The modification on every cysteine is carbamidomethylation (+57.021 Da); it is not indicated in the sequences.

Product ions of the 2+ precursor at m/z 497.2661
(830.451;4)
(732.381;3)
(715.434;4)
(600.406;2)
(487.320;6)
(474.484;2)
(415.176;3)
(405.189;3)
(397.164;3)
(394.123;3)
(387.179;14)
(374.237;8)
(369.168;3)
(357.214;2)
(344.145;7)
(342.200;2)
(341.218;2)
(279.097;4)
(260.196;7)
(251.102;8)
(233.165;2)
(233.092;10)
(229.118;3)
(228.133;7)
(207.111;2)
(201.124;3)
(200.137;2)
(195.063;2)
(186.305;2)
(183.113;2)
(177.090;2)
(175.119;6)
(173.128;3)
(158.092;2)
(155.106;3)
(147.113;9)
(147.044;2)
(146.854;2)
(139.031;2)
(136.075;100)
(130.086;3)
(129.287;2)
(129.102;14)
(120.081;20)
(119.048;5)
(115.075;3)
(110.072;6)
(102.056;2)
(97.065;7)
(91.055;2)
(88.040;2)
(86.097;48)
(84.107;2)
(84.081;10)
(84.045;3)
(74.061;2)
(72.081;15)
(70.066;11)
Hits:
#1 YDDLLNLK (prob. 0.99)
Modifications: none
Monoisotopic mass: 992.5179 Da
Mass error: -0.2 ppm
Matched intensity: 63%
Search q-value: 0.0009
Observed mass: 992.518 Da
Cleavage: one end was not made by the enzyme
Residues the ladder does not order: none
Peak identities:
imm. K-NH3 84.081
imm. L/I 86.097
imm. D 88.040
y1-H2O 129.102
y1-NH3 130.086
imm. Y 136.075
y1 147.113
int. LN-CO 200.137
int. DL-CO 201.124
int. LN 228.133
int. DL 229.118
a2 251.102
y2 260.196
b2 279.097
int. LLN 341.218
int. DLL 342.200
int. DDL 344.145
y3-NH3 357.214
y3 374.237
b3 394.123
y4 487.320
y5 600.406
y6 715.434
y7 830.451

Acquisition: Experimental condition: organism: human gut metagenome; material: feces. The digestion used trypsin. What were the spectra measured on? Q Exactive HF.